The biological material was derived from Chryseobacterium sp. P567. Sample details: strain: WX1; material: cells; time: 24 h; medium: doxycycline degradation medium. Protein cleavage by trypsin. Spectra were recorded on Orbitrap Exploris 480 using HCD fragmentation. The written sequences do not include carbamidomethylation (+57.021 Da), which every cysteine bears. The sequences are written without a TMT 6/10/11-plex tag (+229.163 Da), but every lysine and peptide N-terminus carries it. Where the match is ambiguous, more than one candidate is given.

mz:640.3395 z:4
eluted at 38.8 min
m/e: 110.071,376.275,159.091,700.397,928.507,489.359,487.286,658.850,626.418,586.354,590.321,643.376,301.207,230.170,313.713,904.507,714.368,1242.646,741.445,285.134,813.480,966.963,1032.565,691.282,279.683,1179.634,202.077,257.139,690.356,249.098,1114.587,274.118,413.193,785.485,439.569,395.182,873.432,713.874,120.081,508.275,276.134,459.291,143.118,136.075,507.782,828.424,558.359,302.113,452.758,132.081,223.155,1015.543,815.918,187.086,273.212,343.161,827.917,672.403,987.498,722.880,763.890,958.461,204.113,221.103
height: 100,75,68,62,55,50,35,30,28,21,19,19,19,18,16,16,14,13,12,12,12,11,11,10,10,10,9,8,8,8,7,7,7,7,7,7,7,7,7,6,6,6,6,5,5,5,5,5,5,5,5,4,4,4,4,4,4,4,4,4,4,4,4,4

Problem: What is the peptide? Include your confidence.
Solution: AWVGGIDWQHFQYDHIK
Reliability: 99%

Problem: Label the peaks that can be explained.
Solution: {"imm H": 110.071, "imm F": 120.081, "imm Y": 136.075, "imm W": 159.091, "tag ion": 230.170, "int(HF-CO)": 257.139, "a1": 273.212, "int(DW-CO)": 274.118, "int(FQ)": 276.134, "int(HF)": 285.134, "b1": 301.207, "int(DW)": 302.113, "y3²⁺": 313.713, "int(GGID)": 343.161, "y1": 376.275, "int(QHF)": 413.193, "y8³⁺": 439.569, "y5²⁺": 452.758, "a2": 459.291, "b2": 487.286, "y2": 489.359, "y6-H2O²⁺": 507.782, "y6-NH3²⁺": 508.275, "a3": 558.359, "b3": 586.354, "y7²⁺": 590.321, "y3": 626.418, "b4": 643.376, "y8²⁺": 658.850, "a5": 672.403, "b10²⁺": 690.356, "b5": 700.397, "y9-H2O²⁺": 713.874, "y9-NH3²⁺": 714.368, "y9²⁺": 722.880, "y4": 741.445, "b11²⁺": 763.890, "a6": 785.485, "b6": 813.480, "y10²⁺": 815.918, "b12²⁺": 827.917, "b12²⁺ iso1": 828.424, "y11²⁺": 873.432, "y5": 904.507, "b7": 928.507, "b14²⁺": 966.963, "y6-NH3": 1015.543, "y6": 1032.565, "b8": 1114.587, "y7": 1179.634, "b9": 1242.646}

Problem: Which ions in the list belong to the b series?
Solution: b1, b2, b3, b4, b5, b6, b7, b8, b9, b10, b11, b12 and b14.

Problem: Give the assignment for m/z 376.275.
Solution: At m/z 376.275: y1, corresponding to the last residue (K), charge 1+.

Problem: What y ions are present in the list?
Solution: y1, y2, y3, y4, y5, y6, y7, y8, y9, y10 and y11.

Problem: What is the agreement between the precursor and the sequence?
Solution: The calculated m/z comes out at 640.3391, for an error of +0.7 ppm.